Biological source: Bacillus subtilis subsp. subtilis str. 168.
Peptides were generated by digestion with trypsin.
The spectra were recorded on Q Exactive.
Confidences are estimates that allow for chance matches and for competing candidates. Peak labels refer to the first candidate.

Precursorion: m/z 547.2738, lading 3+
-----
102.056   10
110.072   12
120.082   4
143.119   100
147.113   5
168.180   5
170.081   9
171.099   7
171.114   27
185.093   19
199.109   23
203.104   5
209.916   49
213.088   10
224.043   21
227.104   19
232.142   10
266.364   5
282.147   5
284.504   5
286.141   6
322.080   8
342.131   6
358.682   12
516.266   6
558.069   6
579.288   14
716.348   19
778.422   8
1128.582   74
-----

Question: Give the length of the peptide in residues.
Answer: Its length is 15 residues.

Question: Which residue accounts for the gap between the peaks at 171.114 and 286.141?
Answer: Peak-to-peak difference 115.027; matches aspartate (D), residue mass 115.027.

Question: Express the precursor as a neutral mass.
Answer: 1638.800 Da, where the mass equals 3 times (m/z − 1.00728).

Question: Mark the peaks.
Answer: a2 (143.119); y10 (1128.582); b2 (171.114); internal PT (199.109); internal PE (227.104); y6 (716.348); internal DP-CO (185.093); y5 (579.288); H immonium (110.072); y6^2 (358.682); internal DP (213.088); E immonium (102.056); y2 (232.142); y9^2 (516.266); b3 (286.141); internal DPE (342.131); internal TT (203.104); F immonium (120.082)

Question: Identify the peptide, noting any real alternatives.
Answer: GIDPEPTTIHFAEGR
Confidence: 99%

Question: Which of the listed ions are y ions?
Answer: y2, y5, y6, y9 and y10.

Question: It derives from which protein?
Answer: Uncharacterized protein YdjN (ydjN, O34353), residues 202 to 216.

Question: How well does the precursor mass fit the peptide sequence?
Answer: By calculation the m/z is 547.2740, which means an error of -0.4 ppm.